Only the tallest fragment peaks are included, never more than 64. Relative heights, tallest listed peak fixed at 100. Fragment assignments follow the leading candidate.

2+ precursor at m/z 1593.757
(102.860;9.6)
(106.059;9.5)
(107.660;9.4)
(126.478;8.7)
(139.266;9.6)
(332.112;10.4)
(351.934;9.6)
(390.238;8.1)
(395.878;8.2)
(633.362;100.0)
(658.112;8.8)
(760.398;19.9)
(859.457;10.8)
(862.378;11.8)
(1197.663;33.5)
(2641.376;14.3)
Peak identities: 1197.663 (y11), 760.398 (y7), 859.457 (y8)
Best candidate: (ac)-MDPSNWSSFIFQGHAQNPLQVGAELQSR (0.60)

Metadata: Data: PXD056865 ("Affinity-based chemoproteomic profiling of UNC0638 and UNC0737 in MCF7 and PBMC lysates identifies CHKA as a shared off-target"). Species: Homo sapiens. Sample conditions: strain: MCF7; material: whole cell lysate; extract: affinity pull-down on immobilised UNC0965 (biotinylated UNC0638). Protein digestion was performed with trypsin. The spectra were recorded on Q Exactive. Where isotope peaks gave a fragment's charge, it was converted to its singly charged m/z.